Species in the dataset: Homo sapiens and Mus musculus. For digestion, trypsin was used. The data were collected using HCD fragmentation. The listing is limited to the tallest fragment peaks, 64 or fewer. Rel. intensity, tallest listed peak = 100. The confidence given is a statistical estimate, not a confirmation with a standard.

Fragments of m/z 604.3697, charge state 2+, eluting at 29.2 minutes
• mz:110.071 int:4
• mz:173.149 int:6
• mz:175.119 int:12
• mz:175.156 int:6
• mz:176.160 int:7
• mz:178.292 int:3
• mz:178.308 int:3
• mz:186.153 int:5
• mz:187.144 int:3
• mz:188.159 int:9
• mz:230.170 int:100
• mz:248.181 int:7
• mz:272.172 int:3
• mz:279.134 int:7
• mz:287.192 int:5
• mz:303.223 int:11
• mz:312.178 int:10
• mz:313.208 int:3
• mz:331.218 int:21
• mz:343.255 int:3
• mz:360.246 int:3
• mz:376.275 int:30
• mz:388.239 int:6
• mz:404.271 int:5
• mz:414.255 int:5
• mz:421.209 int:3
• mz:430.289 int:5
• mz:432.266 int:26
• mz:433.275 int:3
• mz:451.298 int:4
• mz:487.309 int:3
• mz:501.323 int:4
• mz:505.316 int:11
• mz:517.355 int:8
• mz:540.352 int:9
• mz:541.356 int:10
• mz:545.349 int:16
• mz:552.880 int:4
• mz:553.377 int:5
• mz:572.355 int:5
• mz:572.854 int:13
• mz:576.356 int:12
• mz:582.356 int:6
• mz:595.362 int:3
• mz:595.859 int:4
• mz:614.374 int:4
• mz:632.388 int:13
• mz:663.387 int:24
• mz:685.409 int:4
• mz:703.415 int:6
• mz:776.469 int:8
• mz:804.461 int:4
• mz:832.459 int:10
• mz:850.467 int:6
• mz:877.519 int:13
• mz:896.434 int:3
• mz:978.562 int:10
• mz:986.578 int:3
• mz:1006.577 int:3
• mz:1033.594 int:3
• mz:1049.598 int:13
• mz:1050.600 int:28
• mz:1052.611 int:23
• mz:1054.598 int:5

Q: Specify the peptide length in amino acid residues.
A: 7 residues in total.

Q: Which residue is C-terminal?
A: K (lysine).

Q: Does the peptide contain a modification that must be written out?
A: Yes; a TMT 6/10/11-plex tag on the N-terminus and a TMT 6/10/11-plex tag on K7.

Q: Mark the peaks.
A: 376.275 y1, 505.316 y2, 576.356 y3, 663.387 y4, 776.469 y5, 877.519 y6, 331.218 b1, 432.266 b2, 545.349 b3, 703.415 b5, 832.459 b6, 487.309 y2-18, 414.255 b2-18, 614.374 b4-18, 685.409 b5-18, 303.223 a1, 404.271 a2, 517.355 a3, 804.461 a6, 595.362 precursor-18^2, 595.859 precursor-17^2, 230.170 intact tag

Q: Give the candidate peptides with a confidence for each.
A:
1) (tmt)-TTISAEK(tmt) | 99%

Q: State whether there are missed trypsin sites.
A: There are none.

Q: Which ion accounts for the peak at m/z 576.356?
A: m/z 576.356 = y3; the last 3 residues (AEK), charge 1+.

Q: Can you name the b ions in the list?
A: b1, b2, b3, b5 and b6.